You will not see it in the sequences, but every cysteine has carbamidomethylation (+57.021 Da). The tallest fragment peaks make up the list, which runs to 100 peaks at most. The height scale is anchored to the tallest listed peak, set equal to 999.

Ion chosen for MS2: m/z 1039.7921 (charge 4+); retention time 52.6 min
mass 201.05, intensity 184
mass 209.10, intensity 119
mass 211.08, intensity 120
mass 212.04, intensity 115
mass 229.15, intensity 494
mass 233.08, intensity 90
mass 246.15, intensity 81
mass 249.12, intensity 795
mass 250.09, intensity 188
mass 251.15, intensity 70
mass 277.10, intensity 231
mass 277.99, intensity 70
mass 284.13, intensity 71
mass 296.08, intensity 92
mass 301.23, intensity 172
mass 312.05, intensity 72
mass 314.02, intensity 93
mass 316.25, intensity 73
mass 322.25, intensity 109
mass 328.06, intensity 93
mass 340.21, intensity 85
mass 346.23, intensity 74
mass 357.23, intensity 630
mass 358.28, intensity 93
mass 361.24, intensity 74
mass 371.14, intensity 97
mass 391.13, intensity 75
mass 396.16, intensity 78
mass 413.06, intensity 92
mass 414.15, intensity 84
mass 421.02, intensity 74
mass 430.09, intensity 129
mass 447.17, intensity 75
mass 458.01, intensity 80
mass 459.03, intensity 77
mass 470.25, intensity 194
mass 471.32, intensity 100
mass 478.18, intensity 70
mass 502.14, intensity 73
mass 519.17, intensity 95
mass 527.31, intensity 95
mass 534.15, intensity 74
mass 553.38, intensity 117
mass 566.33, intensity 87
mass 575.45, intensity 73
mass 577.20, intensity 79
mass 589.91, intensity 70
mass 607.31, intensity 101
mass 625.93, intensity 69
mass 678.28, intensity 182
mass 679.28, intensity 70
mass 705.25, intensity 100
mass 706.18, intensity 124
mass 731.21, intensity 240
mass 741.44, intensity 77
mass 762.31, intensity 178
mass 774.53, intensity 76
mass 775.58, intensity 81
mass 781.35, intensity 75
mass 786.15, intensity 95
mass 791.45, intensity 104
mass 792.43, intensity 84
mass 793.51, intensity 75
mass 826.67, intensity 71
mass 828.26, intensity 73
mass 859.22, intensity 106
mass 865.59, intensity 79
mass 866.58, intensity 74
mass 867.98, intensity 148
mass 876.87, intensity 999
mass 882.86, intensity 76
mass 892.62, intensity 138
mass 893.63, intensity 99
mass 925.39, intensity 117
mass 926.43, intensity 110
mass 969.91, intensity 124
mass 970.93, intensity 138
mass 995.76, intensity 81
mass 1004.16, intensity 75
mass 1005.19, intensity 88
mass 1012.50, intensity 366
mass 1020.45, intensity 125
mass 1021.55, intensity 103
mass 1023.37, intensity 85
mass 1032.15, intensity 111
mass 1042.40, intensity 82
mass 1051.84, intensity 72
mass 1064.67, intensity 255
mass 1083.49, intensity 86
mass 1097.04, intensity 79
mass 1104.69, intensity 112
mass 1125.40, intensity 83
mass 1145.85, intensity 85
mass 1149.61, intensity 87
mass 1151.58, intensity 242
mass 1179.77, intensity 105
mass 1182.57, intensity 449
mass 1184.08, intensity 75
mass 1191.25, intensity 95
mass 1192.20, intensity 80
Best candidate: YINGEEPYPNKNEVENTGVAHIVQPLTEQTLAHLPLK (0.99)
PTMs: none | Chemical formula: C186H291N49O59 | Precursor error: +2.8 ppm | Explained intensity: 27% | Precursor neutral mass: 4155.139 Da
Ions assigned: a2 at 249.12; b2 at 277.10; y3 at 357.23; y3 isotope at 358.28; b3 at 391.13; y7 2+ at 396.16; b4-H2O at 430.09; y4 at 470.25; y10 2+ at 575.45; b5 at 577.20; y5 at 607.31; y11 2+ at 625.93; y6 at 678.28; y6 isotope at 679.28; b6 at 706.18; y7 at 791.45; y8 at 892.62; y8 isotope at 893.63; y18 2+ at 1005.19; y9 at 1020.45; y9 isotope at 1021.55; y10 at 1149.61

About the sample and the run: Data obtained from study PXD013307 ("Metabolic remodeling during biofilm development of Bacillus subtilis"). Sample species: Bacillus subtilis subsp. subtilis NCIB 3610 = ATCC 6051 = DSM 10. Conditions of this sample: strain: NCIB 3610; material: pellicle biofilm cells; time: 28 h. The sample was digested using trypsin. The peptide ions were fragmented by HCD. Fragment m/z values are accurate only to about 0.5.